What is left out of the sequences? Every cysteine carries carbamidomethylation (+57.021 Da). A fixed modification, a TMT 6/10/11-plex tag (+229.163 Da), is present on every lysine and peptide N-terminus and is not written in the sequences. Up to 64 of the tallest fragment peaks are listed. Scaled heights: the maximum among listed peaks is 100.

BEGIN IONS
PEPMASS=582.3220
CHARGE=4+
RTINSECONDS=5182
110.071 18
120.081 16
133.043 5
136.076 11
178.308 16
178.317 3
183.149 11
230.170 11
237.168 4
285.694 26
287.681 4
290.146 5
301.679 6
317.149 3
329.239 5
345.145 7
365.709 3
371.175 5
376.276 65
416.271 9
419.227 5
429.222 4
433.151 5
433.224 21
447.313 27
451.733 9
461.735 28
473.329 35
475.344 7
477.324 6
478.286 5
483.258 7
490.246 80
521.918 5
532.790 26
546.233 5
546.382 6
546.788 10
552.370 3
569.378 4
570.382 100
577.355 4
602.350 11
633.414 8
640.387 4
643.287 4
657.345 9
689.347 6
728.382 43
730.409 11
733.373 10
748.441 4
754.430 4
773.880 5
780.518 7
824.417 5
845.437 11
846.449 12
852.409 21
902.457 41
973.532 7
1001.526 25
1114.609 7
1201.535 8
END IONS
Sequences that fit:
1) VSWQDGVLGTNCPIPPK | confident, 99%
Intensity explained: 44%
Bond coverage: 12 of 16
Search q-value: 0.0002
Fragment ions:
m/z 133.04: imm(C(cam))
m/z 230.17: tag ion
m/z 237.17: y2^2
m/z 285.69: y3^2
m/z 329.24: b1
m/z 371.18: internal CPI
m/z 376.28: y1
m/z 416.27: b2
m/z 433.15: internal GTNC
m/z 473.33: y2
m/z 552.37: y3-18
m/z 570.38: y3
m/z 602.35: b3
m/z 730.41: b4
m/z 780.52: y5
m/z 845.44: b5
m/z 902.46: b6
m/z 973.53: a7
m/z 1001.53: b7
m/z 1114.61: b8

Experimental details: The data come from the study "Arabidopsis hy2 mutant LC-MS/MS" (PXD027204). In terms of species, the sample is from Arabidopsis thaliana. Sample details: strain: Col-4; material: seedlings; genotype: wild type; medium: half-strength Murashige and Skoog, 1% sucrose, agar; fraction: 5. Digestion was done with trypsin. How were the spectra acquired? On Orbitrap Fusion Lumos, using HCD.